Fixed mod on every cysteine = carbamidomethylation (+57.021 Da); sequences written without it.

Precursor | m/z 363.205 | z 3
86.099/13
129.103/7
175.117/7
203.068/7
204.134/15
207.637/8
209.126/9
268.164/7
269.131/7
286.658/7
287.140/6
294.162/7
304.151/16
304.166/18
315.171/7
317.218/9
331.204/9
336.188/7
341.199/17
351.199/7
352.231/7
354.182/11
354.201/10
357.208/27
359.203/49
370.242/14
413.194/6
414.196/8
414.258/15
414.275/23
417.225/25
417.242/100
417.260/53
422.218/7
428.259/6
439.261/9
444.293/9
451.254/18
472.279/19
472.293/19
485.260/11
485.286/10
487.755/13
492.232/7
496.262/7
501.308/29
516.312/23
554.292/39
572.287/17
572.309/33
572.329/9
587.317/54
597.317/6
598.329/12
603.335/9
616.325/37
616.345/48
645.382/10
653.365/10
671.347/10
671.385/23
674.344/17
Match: KLQDSVLER
Conf.: 80%
Measured neutral mass: 1086.593 Da
What each peak is:
175.117,y1
304.166,y2
417.242,y3
209.126,y3++
516.312,y4
603.335,y5
370.242,b3
572.309,b5
286.658,b5++
671.385,b6
336.188,b6++
287.140,y2-NH3
352.231,b3-H2O
554.292,b5-H2O
653.365,b6-H2O
357.208,parent-H2O+++
86.099,L/I immonium

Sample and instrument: The sample was sourced from Homo sapiens. Sample conditions: material: induced pluripotent stem cells; strain: 32R1-P32. Digestion protease: trypsin. Analysis was carried out on TripleTOF 5600.